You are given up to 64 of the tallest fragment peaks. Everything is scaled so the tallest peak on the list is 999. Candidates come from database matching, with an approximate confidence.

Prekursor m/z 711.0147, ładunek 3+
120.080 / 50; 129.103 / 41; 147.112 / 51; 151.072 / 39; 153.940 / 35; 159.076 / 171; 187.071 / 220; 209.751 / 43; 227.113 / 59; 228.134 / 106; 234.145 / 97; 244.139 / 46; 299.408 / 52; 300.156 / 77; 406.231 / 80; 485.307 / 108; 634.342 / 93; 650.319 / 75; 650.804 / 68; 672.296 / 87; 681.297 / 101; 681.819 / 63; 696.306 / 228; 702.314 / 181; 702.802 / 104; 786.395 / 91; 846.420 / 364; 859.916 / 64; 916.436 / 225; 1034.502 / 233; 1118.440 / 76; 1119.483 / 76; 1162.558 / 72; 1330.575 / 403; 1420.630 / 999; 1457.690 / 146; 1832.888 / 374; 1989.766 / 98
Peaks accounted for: 147.112 y1 +K, 234.145 y2 +S, 406.231 y4 +TA, 634.342 y6 +EV, 846.420 y8 +PN(+0.98), 1034.502 y10 +TS, 1162.558 y11 +Q, 650.319 y12^2+ +H, 1457.690 y14 +SA, 916.436 y17^2+ +NFI, 187.071 b2 +DA, 300.156 b3 +I, 129.103 y1-H2O, 159.076 a2, 120.080 imm. F
Top hit: DAINFISAHQTSPN(+0.98)EVTASK
P(correct): 0.98
Modifications: deamidation on N14
Precursor error: -0.3 ppm
Intensity explained: 36%
Bonds covered: 11 of 19
Measured neutral mass: 2130.022 Da
Order not shown by the fragments: D1-A2, N4-I6, S7-A8, T11-S12, P13-N14, E15-V16, T17-A18

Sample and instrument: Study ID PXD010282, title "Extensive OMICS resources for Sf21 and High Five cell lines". Species in the dataset: Spodoptera frugiperda and Trichoplusia ni. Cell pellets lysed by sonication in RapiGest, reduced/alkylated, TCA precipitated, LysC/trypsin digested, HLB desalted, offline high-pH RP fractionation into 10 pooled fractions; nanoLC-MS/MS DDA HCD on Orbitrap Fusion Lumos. Conditions of this sample: strain: High Five; material: cells; extract: tryptic peptides, high pH reversed-phase prefractionated; method: MaxQuant Andromeda peak list, HCD FTMS. Protein digestion was performed with trypsin. Fragment peaks have been charge-reduced to 1+ wherever their charge could be determined.